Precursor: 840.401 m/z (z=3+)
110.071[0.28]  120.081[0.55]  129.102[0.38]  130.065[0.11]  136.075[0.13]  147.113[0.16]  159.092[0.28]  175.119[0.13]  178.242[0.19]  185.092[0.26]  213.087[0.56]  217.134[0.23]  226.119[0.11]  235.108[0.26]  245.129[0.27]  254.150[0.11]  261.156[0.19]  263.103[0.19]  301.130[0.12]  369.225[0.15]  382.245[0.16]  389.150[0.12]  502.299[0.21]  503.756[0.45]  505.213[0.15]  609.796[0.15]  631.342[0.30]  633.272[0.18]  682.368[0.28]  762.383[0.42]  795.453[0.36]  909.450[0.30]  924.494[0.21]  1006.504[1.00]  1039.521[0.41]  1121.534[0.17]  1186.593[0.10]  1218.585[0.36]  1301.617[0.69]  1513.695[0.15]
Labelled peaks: 147.11: y(1); 261.16: y(2); 502.30: y(4); 631.34: y(5); 762.38: y(6); 909.45: y(7); 1006.50: y(8); 503.76: y(8)(2+); 1121.53: y(9); 1218.59: y(10); 609.80: y(10)(2+); 382.25: b(4); 682.37: b(6); 795.45: b(7); 924.49: b(8); 1039.52: b(9); 1186.59: b(10); 1301.62: b(11); 1513.70: b(13); 129.10: y(1)-H2O; 185.09: internal DP-CO; 213.09: internal DP; 217.13: internal PF-CO; 235.11: internal DF-CO; 245.13: internal PF; 254.15: internal PGV; 263.10: internal DF; 301.13: internal WN; 389.15: internal MEQ; 505.21: internal PFME; 633.27: internal PFMEQ; 120.08: imm(F); 159.09: imm(W)
Peptide call: KPGVWNLEDFDPDPFMEQLNK, probability 0.99
PTMs: none
Elemental formula: C115H167N27O35S
Calculated mass: 2518.1839 Da
Intensity explained: 90%
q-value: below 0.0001
Measured neutral mass: 2518.181 Da

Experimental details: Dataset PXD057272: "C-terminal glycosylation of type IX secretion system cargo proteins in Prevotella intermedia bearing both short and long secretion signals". Biological source: Prevotella intermedia ATCC 25611 = DSM 20706. Proteins were digested with trypsin. These spectra were measured on Orbitrap Fusion Lumos.